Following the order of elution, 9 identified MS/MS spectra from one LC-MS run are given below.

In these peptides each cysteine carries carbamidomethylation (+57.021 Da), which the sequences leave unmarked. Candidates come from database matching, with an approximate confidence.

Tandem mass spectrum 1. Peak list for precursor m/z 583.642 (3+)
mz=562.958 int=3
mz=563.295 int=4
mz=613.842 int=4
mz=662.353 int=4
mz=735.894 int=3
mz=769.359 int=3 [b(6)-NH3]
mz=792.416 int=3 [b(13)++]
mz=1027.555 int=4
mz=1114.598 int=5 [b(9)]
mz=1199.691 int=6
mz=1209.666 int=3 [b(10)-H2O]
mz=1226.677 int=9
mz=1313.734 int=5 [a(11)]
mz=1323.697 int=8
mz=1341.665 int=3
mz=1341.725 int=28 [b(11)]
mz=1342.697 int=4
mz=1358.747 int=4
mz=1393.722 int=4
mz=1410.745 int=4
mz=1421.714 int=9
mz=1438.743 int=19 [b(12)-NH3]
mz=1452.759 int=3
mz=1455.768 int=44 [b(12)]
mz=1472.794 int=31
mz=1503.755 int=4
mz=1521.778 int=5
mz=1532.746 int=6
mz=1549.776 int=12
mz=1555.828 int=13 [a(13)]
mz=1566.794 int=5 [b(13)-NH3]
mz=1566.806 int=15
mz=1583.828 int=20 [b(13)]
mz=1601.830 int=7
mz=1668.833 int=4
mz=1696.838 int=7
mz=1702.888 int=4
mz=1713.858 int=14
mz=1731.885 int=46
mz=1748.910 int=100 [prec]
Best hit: SREREQIKSLNNQF (prob. 85%)
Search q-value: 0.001; Measured neutral mass: 1747.904 Da

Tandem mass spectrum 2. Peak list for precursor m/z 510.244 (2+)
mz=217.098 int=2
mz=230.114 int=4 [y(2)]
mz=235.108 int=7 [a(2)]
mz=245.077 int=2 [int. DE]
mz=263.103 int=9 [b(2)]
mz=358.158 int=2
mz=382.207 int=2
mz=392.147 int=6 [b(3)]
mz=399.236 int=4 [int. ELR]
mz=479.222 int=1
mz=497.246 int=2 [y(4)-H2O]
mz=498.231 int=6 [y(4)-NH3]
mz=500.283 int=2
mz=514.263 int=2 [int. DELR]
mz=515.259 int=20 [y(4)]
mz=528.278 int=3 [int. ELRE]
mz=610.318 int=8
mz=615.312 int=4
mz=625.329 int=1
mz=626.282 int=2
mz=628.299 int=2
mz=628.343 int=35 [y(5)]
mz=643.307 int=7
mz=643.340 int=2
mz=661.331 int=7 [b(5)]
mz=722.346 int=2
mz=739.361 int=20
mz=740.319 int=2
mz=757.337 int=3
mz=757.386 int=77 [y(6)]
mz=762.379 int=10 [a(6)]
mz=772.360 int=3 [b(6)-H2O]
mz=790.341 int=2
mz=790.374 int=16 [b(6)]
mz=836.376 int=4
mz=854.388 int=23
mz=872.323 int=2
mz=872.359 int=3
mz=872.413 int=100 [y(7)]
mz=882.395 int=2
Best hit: FDELREPN (prob. 99%)
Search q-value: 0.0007; Measured neutral mass: 1018.473 Da

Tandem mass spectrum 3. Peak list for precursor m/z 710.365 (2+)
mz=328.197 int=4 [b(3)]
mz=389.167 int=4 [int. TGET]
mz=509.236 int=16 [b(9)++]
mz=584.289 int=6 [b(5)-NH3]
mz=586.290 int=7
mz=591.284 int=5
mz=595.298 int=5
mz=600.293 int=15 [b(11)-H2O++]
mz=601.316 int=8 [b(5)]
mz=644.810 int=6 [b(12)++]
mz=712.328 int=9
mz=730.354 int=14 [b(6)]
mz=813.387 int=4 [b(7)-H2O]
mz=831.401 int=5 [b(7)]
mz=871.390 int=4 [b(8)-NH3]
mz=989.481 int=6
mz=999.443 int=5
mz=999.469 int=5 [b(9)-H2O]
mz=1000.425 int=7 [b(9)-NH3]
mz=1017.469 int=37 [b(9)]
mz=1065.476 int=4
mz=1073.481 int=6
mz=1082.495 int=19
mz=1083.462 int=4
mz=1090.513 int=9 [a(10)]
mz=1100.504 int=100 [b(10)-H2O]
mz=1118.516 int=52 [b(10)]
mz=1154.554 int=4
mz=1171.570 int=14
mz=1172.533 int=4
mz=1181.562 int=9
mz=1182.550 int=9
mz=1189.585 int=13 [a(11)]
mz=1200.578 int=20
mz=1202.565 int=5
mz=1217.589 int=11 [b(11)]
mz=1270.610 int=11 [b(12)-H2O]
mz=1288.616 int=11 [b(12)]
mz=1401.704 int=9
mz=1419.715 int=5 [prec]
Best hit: QAKCLETGETVAI (prob. 99%)
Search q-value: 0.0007; Measured neutral mass: 1418.715 Da

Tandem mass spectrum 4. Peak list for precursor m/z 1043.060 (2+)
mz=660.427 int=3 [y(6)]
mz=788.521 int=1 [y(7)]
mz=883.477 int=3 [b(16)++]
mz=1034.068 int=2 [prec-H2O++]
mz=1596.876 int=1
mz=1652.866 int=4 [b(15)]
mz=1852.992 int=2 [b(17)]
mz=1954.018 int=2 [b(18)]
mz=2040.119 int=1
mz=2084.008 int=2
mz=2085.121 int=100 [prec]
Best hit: TASLDQSTQDLHKKVISTL (prob. 90%)
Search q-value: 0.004; Measured neutral mass: 2084.105 Da

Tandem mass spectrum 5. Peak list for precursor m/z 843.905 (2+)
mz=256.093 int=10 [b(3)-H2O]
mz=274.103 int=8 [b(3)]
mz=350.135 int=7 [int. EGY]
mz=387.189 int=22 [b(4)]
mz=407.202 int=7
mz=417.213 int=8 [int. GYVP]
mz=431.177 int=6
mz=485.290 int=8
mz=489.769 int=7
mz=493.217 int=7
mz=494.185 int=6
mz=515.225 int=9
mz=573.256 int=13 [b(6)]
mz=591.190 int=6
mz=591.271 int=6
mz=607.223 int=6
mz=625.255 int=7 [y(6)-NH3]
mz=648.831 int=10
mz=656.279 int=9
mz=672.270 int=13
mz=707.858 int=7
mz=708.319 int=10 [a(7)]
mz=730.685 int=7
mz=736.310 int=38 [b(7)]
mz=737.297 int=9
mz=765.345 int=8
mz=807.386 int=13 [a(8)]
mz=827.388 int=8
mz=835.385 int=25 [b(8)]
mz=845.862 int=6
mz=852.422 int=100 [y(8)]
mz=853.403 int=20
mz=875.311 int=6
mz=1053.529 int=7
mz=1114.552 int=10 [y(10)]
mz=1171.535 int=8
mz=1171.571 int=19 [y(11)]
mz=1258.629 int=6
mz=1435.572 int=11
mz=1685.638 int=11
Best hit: DSAIEGYVPLQHGAET (prob. 90%)
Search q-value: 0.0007; Measured neutral mass: 1685.795 Da

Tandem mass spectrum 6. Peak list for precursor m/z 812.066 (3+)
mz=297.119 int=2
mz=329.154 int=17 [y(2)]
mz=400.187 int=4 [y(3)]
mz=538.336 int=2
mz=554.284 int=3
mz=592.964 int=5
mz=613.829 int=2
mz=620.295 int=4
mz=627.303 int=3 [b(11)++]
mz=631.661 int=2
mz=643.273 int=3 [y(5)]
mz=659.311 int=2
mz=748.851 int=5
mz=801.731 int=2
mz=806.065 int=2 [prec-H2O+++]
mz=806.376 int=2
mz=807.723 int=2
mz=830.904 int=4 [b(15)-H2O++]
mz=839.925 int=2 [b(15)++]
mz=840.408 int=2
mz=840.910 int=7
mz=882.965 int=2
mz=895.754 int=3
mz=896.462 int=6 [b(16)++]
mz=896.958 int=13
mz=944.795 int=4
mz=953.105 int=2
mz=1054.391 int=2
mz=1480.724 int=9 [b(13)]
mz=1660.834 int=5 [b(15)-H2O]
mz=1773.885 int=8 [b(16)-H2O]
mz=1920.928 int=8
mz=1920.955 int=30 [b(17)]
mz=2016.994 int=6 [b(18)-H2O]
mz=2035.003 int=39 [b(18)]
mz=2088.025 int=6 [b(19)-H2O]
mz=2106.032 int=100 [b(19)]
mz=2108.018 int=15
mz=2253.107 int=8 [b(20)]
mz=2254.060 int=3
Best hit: EIAM[Oxidation]DRLAEAHNLPTIENAFY (prob. 90%)
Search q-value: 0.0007; Measured neutral mass: 2433.176 Da

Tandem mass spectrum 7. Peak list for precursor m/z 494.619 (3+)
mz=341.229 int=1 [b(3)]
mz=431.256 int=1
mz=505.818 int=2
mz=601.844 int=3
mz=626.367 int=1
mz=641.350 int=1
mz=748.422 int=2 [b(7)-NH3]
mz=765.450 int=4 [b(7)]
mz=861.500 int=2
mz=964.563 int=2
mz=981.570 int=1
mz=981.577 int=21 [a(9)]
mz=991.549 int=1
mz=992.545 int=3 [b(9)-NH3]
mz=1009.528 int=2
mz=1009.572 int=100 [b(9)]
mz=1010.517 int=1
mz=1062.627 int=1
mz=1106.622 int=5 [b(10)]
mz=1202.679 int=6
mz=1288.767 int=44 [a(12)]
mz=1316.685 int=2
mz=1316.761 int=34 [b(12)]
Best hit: ARLPNGRPFPPLF (prob. 90%)
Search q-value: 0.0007; Measured neutral mass: 1480.835 Da

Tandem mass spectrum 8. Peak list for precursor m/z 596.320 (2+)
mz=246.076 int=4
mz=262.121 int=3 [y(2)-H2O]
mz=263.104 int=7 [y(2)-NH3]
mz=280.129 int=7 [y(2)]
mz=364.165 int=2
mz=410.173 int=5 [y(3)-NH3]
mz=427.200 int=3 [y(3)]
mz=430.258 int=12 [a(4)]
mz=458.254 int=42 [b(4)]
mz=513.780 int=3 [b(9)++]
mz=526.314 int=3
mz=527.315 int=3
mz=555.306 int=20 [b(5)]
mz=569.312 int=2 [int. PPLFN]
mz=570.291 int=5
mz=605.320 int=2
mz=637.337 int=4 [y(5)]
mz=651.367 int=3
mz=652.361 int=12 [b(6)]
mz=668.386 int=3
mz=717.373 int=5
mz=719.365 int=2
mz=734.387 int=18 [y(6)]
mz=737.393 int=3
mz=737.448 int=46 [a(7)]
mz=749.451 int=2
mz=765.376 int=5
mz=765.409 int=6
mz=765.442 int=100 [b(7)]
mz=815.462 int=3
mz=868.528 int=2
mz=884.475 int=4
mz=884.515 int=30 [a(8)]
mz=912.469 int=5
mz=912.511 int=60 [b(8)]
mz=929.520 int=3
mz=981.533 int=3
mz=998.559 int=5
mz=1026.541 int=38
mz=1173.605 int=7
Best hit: GRPFPPLFNF (prob. 99%)
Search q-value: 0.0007; Measured neutral mass: 1190.625 Da

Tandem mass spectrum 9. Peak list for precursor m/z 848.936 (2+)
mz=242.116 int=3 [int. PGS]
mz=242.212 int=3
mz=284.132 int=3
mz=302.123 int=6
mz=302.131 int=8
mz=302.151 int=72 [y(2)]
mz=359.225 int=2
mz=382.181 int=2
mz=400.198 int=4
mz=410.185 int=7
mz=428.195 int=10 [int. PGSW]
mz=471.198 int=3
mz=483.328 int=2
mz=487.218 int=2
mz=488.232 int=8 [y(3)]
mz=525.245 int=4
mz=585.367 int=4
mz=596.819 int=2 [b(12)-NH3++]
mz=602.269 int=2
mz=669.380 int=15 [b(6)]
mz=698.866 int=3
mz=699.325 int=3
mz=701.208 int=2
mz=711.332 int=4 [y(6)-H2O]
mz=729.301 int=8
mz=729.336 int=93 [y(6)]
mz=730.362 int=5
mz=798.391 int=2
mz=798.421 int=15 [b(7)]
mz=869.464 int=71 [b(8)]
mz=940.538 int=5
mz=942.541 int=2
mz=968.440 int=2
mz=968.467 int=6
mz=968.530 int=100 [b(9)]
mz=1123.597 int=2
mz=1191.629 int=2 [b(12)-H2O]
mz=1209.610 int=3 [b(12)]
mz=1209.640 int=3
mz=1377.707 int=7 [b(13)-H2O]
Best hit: RIVNGEEAVPGSWPW (prob. 90%)
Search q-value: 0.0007; Measured neutral mass: 1695.857 Da

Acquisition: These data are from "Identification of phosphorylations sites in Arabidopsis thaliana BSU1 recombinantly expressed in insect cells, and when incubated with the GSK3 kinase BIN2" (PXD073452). The analysed material came from Arabidopsis thaliana. Digestion: chymotrypsin.